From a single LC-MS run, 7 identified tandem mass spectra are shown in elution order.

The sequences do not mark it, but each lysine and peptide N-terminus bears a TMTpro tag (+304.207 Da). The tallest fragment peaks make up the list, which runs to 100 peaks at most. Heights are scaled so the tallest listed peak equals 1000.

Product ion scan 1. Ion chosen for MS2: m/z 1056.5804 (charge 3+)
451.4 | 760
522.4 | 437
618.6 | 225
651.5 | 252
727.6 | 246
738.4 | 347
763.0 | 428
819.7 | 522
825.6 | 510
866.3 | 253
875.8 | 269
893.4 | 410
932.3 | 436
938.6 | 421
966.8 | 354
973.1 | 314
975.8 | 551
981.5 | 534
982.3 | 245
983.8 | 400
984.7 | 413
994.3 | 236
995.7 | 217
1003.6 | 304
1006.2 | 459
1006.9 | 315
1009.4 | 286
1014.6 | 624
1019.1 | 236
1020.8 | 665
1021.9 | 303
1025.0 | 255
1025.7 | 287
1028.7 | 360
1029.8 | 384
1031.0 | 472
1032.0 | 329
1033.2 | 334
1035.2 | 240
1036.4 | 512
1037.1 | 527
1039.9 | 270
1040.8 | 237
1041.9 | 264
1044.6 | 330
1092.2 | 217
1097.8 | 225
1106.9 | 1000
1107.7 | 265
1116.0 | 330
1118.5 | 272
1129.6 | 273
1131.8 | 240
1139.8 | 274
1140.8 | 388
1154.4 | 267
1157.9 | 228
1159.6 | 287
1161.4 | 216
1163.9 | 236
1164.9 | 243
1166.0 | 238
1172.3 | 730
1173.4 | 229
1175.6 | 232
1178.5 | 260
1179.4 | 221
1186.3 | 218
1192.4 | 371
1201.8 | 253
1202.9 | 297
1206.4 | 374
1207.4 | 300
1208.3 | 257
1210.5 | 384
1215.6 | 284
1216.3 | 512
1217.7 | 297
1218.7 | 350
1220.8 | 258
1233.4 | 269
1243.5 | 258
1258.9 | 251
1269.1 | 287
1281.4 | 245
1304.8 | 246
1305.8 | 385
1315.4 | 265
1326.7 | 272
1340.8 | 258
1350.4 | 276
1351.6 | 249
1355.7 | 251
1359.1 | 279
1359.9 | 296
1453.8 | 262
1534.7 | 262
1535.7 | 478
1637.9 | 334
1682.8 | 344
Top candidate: FLAAGNNYGQIAIFSLSSALSSEAK
Assignment confidence: probable
Labelled peaks: 451.4 y1; 522.4 y2; 651.5 y3; 738.4 y4; 763.0 b12++; 819.7 b13++; 825.6 y5; 893.4 b14++; 938.6 y6; 1009.4 y7; 1106.9 b19-H2O++; 1116.0 b19++; 1172.3 b20++; 1202.9 y20++; 1215.6 b21++; 1340.8 b10; 1359.1 y24++ or b24++; 1453.8 b11; 1637.9 b13

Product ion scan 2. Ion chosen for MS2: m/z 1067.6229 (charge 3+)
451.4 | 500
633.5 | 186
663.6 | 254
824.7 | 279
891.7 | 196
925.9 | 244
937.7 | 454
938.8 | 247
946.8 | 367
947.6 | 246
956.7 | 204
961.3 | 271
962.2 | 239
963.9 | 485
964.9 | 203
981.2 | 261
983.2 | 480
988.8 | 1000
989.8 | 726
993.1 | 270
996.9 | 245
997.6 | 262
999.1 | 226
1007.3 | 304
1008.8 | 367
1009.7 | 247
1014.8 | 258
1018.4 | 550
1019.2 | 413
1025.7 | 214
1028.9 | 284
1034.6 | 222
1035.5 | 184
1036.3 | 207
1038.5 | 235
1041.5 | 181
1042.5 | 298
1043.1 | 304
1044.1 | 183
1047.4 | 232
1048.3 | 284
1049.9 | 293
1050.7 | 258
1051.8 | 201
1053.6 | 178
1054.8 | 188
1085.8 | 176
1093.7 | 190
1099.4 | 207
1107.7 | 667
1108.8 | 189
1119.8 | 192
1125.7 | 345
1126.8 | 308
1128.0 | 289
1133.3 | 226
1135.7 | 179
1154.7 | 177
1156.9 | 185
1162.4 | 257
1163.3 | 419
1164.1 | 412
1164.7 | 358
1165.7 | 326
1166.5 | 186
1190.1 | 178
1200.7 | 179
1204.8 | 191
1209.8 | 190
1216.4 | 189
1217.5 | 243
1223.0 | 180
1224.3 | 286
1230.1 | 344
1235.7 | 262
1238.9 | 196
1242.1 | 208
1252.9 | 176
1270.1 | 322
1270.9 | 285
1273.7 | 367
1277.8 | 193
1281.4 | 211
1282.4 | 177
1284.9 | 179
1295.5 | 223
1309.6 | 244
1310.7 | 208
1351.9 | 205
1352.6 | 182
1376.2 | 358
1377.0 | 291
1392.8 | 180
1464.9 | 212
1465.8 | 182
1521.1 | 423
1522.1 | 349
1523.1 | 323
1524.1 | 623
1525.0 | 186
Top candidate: YENLIAGVSGGVLSNLALHPLDLVK
Assignment confidence: secure
Labelled peaks: 451.4 y1; 663.6 y3; 891.7 y5; 937.7 b5; 938.8 b5 M+1; 946.8 b16++; 988.8 y6; 989.8 y6 M+1; 1008.8 b6; 1009.7 b6 M+1; 1125.7 y7; 1126.8 y7 M+1; 1164.7 b8; 1165.7 b8 M+1; 1238.9 y8; 1270.1 b22++; 1376.2 b24++; 1464.9 b12; 1465.8 b12 M+1

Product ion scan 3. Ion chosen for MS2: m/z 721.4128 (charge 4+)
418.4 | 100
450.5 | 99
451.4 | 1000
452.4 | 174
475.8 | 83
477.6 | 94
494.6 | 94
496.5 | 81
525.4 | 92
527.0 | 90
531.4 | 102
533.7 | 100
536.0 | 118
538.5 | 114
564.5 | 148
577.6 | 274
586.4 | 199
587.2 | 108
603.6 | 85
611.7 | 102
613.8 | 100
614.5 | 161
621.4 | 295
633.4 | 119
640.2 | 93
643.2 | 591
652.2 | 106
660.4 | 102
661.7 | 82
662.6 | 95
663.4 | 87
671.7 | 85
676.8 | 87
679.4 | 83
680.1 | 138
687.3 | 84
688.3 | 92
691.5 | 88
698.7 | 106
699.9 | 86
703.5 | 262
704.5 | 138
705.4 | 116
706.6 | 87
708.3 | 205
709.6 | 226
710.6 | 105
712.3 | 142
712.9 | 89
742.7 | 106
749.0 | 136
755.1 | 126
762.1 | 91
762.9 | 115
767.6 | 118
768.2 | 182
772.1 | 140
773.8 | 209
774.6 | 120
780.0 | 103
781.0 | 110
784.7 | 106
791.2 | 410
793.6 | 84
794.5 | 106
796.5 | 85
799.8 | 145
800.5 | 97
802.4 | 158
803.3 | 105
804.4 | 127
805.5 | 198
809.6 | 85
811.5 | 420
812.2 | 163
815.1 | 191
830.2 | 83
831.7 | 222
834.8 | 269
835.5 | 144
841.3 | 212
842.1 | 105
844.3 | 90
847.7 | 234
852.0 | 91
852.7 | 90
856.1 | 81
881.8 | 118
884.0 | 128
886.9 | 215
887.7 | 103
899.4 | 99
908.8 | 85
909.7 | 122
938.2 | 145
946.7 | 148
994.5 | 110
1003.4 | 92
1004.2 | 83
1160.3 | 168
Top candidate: LLEIITTTIEETETQNQGIK
Assignment confidence: secure
Labelled peaks: 418.4 b1; 451.4 y1; 452.4 y1 M+1; 531.4 b2; 564.5 y2; 621.4 y3; 773.8 b4; 791.2 y11++; 831.7 b12++; 847.7 y12++; 946.7 b14++; 1160.3 b18++

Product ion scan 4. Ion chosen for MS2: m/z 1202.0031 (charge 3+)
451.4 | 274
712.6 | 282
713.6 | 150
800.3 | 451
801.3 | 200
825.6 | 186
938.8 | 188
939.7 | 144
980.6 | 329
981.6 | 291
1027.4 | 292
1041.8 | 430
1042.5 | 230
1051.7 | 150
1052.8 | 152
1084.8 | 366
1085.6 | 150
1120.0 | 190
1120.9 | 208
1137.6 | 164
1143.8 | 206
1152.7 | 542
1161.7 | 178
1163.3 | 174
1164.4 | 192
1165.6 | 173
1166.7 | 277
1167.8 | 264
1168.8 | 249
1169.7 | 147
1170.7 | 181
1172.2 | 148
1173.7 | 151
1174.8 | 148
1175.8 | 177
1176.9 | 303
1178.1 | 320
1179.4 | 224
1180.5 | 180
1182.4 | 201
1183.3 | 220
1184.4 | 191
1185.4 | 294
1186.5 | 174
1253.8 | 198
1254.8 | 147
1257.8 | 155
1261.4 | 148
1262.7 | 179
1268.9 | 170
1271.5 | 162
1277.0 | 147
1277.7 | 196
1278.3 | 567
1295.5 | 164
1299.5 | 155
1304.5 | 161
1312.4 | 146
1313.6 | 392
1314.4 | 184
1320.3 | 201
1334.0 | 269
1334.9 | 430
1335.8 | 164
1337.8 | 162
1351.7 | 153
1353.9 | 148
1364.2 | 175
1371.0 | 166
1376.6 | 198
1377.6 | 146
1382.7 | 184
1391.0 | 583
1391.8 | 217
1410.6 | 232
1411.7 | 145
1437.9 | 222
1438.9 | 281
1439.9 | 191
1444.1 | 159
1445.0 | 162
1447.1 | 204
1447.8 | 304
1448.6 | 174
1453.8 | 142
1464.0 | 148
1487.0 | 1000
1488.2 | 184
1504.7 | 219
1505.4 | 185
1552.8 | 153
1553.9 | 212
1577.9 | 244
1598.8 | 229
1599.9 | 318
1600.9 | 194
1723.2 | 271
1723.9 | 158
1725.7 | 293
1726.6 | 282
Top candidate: FLNGEDWKPGALDDALSDILINFK
Assignment confidence: secure
Labelled peaks: 451.4 y1; 712.6 y3; 713.6 y3 M+1; 800.3 b8++; 825.6 y4; 938.8 y5; 939.7 y5 M+1; 980.6 b6; 1051.7 y6 or y23+++; 1166.7 y7 or b7; 1253.8 y8; 1254.8 y8 M+1; 1334.0 b19++; 1437.9 y10 or b21-H2O++; 1447.1 b21++

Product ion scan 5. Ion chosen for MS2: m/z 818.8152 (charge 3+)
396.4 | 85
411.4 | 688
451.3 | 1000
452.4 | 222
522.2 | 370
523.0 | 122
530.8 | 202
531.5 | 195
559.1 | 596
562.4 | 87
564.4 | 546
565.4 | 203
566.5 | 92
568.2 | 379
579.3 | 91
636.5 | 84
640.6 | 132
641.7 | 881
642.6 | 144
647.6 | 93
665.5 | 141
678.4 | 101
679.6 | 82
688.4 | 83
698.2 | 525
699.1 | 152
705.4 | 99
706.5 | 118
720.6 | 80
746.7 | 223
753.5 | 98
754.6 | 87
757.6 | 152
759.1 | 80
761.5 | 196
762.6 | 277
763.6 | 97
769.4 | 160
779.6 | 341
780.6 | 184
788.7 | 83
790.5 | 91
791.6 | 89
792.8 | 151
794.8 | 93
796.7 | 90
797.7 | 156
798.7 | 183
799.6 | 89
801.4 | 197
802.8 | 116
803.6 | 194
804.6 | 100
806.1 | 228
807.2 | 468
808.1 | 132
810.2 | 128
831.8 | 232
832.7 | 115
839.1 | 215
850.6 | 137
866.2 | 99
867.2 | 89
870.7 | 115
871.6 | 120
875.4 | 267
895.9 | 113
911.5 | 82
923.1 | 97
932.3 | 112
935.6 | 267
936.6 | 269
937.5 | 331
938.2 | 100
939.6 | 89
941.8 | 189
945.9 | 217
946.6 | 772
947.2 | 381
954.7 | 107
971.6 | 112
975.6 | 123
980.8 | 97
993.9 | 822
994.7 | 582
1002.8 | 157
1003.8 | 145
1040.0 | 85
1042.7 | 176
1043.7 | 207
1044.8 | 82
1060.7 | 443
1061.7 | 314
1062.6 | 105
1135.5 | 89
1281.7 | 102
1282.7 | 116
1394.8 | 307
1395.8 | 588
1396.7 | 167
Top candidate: LGFFTTYFLPLANTLK
Assignment confidence: secure
Labelled peaks: 451.3 y1; 452.4 y1 M+1; 564.4 y2; 565.4 y2 M+1; 641.7 b8++; 665.5 y3; 698.2 b9++; 761.5 y4-H2O; 769.4 b4; 779.6 y4; 780.6 y4 M+1; 850.6 y5; 971.6 b6; 1002.8 b15++; 1042.7 y7-H2O; 1060.7 y7; 1061.7 y7 M+1; 1281.7 b8; 1394.8 b9

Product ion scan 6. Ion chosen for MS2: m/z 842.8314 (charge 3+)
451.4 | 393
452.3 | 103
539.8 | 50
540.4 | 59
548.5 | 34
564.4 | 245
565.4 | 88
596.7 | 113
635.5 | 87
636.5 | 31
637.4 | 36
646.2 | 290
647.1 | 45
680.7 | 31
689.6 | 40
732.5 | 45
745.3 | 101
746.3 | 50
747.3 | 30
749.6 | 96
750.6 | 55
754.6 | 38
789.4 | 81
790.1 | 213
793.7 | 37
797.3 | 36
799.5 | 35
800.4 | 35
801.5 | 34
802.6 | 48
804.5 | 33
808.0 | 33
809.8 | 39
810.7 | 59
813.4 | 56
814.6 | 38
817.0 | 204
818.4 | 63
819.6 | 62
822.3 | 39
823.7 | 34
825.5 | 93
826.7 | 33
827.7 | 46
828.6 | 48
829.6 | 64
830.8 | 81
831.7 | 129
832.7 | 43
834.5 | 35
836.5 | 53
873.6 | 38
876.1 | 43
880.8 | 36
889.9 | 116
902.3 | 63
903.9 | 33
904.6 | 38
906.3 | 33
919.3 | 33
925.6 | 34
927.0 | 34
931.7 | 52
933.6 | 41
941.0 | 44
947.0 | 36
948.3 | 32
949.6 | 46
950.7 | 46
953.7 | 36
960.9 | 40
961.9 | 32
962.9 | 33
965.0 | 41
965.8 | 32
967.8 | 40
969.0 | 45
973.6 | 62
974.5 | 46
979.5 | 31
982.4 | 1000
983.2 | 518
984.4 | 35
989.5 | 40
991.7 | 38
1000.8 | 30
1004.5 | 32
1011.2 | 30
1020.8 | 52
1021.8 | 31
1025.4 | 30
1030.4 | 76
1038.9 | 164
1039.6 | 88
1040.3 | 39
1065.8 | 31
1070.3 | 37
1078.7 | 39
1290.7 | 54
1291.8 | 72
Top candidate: AISGLANFLVSEALSNALK
Assignment confidence: secure
Labelled peaks: 451.4 y1; 452.3 y1 M+1; 564.4 y2; 565.4 y2 M+1; 596.7 b9++; 635.5 y3; 636.5 y3 M+1; 646.2 b10++; 745.3 b12-H2O++; 749.6 y4; 750.6 y4 M+1; 836.5 y5; 889.9 b15++; 949.6 y6; 982.4 b17++; 1038.9 b18++; 1078.7 b8; 1290.7 b10

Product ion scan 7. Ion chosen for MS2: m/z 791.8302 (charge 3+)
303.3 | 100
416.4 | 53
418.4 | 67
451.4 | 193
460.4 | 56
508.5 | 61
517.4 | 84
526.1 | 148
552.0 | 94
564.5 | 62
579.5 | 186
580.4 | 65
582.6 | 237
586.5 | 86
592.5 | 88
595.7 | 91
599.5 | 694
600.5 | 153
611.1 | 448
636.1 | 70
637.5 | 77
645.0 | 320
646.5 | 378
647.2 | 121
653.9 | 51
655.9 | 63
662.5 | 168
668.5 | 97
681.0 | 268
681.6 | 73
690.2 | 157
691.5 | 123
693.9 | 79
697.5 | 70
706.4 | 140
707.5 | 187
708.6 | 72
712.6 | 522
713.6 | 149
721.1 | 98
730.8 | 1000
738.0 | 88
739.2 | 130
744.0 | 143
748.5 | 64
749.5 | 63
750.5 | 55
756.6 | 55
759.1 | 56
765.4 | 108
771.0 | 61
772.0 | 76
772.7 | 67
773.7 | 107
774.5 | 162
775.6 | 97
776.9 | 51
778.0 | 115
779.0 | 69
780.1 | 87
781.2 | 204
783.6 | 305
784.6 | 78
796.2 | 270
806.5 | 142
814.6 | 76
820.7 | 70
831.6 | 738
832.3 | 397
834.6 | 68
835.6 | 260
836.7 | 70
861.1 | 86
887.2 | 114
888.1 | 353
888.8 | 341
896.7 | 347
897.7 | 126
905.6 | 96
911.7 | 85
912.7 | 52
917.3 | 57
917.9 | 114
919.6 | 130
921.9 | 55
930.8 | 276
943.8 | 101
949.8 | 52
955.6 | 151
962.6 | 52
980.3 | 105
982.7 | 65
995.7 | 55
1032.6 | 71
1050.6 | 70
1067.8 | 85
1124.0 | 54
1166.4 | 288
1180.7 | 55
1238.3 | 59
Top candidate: LSLATFLLGASVLALPLLTR
Assignment confidence: probable
Labelled peaks: 418.4 b1; 599.5 y5; 611.1 b9++; 646.5 b10++; 662.5 y13++; 681.0 b11-H2O++; 690.2 b11++; 712.6 y6; 713.6 y6 M+1; 730.8 b12-H2O++; 783.6 y7; 784.6 y7 M+1; 796.2 b13++; 831.6 b14++; 888.1 b15++; 896.7 y8; 897.7 y8 M+1; 919.6 b6-H2O; 995.7 y9; 1050.6 b7

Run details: Organism(s): Homo sapiens. HEK293T cells were subjected to Torin1 treatment or withdrawal of single amino acids, and newly synthesized proteins were labelled with azidohomoalanine, enriched on streptavidin and quantified by TMTpro 16plex. Digestion of the proteins employed trypsin. The peptide ions were fragmented by CID; the mass spectrometer was Orbitrap Fusion Lumos. Fragment masses are of low resolution, good to about 0.5 m/z.